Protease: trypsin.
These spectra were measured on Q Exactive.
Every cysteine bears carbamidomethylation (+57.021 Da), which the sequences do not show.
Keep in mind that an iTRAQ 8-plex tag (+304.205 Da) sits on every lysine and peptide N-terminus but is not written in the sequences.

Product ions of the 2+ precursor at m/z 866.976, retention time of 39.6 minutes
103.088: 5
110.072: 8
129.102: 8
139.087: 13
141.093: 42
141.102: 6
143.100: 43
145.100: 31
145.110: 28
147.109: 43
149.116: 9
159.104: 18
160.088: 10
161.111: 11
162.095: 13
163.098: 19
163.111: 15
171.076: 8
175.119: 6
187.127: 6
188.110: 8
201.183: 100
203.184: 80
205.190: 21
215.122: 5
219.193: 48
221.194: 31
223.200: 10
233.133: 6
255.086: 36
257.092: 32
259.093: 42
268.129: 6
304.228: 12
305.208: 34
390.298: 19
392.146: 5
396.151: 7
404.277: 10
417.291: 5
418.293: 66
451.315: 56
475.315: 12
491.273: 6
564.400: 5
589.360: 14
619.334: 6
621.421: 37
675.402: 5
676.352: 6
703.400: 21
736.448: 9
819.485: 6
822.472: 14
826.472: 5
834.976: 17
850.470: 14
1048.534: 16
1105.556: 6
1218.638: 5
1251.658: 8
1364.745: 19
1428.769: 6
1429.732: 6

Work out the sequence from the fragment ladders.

Converting the precursor at m/z 866.976 (2+) to neutral mass gives 1731.937 Da.

Take water plus a proton (19.018) as the start and read the y series from the C-terminus:
y1 451.315: +432.297 = K(+304.21)
y2 564.400: +113.085 = L/I
y3 621.421: +57.021 = G
y4 736.448: +115.027 = D
From the final y ion to the whole peptide (MH+): 996.50 = residues not identified by this step

b series from the N-terminal end, starting value H+ (1.007):
b1 418.293: +417.286 = L/I with the terminal +304.21
b2 475.315: +57.022 = G
b3 589.360: +114.045 = N
b4 703.400: +114.040 = N
b5 850.470: +147.070 = F

b 850.470 plus y 736.448 differs from the neutral mass plus two protons by 147.03 = M(+15.99)

The peptide assignment is IGNNFM[+15.9949]DGLK, for which the calculated mass is 1731.944 Da. The masses do not tell L from I, so that choice is not read from the ladders.

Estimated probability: 99%
Ion assignments: 390.30 = a_1; 418.29 = b_1; 451.32 = y_1; 475.32 = b_2; 564.40 = y_2; 589.36 = b_3; 621.42 = y_3; 675.40 = a_4; 703.40 = b_4; 736.45 = y_4; 819.49 = y_5-CH4SO; 822.47 = a_5; 834.98 = parent-CH4SO++; 850.47 = b_5; 1048.53 = b_7-CH4SO; 1105.56 = b_8-CH4SO; 1218.64 = b_9-CH4SO; 1251.66 = y_9-CH4SO